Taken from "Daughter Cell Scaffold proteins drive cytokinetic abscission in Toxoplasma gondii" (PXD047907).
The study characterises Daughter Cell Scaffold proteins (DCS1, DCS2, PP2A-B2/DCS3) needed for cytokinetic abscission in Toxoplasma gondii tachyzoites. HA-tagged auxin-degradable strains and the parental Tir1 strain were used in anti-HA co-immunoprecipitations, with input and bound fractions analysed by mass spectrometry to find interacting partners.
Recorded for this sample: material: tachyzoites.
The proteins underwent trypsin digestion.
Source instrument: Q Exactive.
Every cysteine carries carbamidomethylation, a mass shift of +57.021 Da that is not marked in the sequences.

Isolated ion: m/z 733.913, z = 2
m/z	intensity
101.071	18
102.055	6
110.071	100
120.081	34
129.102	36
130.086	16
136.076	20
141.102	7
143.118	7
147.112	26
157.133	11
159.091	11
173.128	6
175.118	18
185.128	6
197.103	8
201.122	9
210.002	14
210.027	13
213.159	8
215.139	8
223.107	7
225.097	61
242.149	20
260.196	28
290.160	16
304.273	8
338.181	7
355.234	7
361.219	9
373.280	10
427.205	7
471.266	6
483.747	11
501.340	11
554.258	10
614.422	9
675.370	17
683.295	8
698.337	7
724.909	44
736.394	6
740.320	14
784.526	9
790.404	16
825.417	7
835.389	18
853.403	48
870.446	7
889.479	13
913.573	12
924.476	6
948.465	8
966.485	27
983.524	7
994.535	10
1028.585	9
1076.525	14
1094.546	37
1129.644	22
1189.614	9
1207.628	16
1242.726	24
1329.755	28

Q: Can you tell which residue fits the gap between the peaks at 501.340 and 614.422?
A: The observed gap, 113.082, agrees with the residue mass of leucine or isoleucine (L/I), 113.084.

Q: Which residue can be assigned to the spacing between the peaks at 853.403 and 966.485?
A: Here the gap is 113.082, a match for leucine or isoleucine (L/I) with its residue mass of 113.084.

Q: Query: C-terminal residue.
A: Lysine, symbol K.

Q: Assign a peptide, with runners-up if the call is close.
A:
#1 HSLTDEGLLQIIK - 99%

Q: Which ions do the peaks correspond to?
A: 110.071 imm(H); 225.097 b2; 853.403 b8; 724.909 p-H2O++; 1094.546 b10; 129.102 y1-H2O; 1329.755 y12; 260.196 y2; 966.485 b9; 147.112 y1; 1242.726 y11; 1129.644 y10; 242.149 LQ internal; 835.389 b8-H2O; 101.071 imm(Q); 1207.628 b11; 130.086 y1-NH3; 740.320 b7; 1076.525 b10-H2O; 913.573 y8; 501.340 y4; 483.747 b9++; 554.258 b5; 373.280 y3; 614.422 y5; 784.526 y7; 201.122 SL internal; 1189.614 b11-H2O; 683.295 b6; 197.103 a2; 215.139 LT internal; 338.181 b3; 427.205 b8++; 355.234 LLQ internal; 173.128 SL-CO internal; 102.055 imm(E)